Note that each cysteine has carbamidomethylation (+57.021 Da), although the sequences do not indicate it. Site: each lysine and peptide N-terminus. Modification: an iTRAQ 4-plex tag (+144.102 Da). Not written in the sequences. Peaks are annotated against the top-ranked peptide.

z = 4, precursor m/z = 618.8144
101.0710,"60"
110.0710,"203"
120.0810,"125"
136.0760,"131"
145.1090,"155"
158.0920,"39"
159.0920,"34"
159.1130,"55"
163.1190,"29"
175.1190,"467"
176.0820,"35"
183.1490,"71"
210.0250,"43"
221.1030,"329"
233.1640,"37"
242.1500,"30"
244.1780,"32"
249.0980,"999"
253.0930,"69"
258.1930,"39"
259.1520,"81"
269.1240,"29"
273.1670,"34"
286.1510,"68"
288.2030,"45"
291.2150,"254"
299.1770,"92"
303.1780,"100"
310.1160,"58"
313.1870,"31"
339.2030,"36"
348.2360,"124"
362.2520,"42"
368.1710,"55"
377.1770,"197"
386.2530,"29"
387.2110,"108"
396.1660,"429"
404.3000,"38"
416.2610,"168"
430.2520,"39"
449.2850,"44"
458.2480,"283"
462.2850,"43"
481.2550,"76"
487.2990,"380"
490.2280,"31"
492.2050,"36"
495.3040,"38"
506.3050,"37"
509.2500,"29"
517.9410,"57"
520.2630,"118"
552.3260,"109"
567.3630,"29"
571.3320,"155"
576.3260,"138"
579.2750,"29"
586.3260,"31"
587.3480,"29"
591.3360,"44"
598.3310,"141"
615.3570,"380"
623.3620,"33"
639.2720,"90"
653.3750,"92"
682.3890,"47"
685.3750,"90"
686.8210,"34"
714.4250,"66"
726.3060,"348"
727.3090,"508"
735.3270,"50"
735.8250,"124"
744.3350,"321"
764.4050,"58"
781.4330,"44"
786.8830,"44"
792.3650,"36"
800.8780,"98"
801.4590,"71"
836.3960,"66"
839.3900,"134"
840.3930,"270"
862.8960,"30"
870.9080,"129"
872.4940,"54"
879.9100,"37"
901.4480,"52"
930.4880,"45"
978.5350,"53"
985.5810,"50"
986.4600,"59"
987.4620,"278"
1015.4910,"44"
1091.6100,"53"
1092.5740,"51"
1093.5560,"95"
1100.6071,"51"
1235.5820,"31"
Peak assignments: 175.1190 [y1] | 303.1780 [y2] | 416.2610 [y3] | 487.2990 [y4] | 615.3570 [y5] | 714.4250 [y6] | 801.4590 [y7] | 872.4940 [y8] | 985.5810 [y9] | 1100.6071 [y10] | 259.1520 [b1] | 387.2110 [b2] | 458.2480 [b3] | 571.3320 [b4] | 685.3750 [b5] | 901.4480 [b7] | 1015.4910 [b8] | 1235.5820 [b10] | 686.8210 [b11++] | 744.3350 [b12++] | 800.8780 [b13++] | 836.3960 [b14++] | 879.9100 [b15++] | 158.0920 [y1-NH3] | 286.1510 [y2-NH3] | 598.3310 [y5-NH3] | 735.3270 [b12-H2O++] | 735.8250 [b12-NH3++] | 792.3650 [b13-NH3++] | 870.9080 [b15-H2O++] | 430.2520 [a3] | 310.1160 [GHD internal] | 313.1870 [QAL internal] | 101.0710 [imm(Q)] | 110.0710 [imm(H)] | 136.0760 [imm(Y)] | 145.1090 [intact tag]
Suggested sequence: NQALNTDNYGHDLASVQALQR, almost certain
Error: +0.4 ppm | Intensity explained: 40% | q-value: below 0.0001 | Protein: Spectrin alpha chain, non-erythrocytic 1 (Sptan1, P16546) | Residues: 1253-1273 | Species: Mus musculus | Precursor neutral mass: 2471.228 Da

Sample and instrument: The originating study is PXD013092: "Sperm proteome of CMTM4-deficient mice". The biological material was derived from Mus musculus. Experimental condition: material: sperm; itraq mix: Cmtm4 knockout and wild type. Proteins were cut into peptides with trypsin. Acquisition instrument: Q Exactive.